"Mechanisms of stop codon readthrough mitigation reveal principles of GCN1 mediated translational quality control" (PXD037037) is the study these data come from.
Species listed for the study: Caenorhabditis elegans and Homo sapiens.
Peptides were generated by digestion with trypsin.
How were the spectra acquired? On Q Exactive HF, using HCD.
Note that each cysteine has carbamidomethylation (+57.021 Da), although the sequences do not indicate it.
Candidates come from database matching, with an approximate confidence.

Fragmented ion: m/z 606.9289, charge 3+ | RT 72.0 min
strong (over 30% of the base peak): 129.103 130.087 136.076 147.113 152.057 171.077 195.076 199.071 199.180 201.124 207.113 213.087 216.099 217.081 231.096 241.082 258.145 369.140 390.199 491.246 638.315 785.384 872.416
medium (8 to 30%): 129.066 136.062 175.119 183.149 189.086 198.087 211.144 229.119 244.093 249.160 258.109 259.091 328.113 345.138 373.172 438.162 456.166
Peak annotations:
y5	638.315
b2-H2O	241.082
y6	785.384
y4	491.246
y1-H2O	129.103
y1	147.113
b3-H2O	369.140
y7	872.416
y3	390.199
internal QS	216.099
y1-NH3	130.087
internal TS-H2O	171.077
internal SE	217.081
y2-H2O	258.145
internal SE-H2O	199.071
a2	231.096
internal EQS	345.138
b2	259.091
internal EN	244.093
internal TS	189.086
internal QS-H2O	198.087
y3-NH3	373.172
internal EQ	258.109
Assignment: EEQSEENTSFFTNEK
ID confidence: 0.99
Modifications: none; Elemental formula: C76H111N19O33; Monoisotopic mass: 1817.7592 Da; Explained intensity: 68%; Cleavages seen: 7 of 14; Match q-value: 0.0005; Precursor neutral mass: 1817.765 Da; Order taken from the database: Q3-T8, N13-E14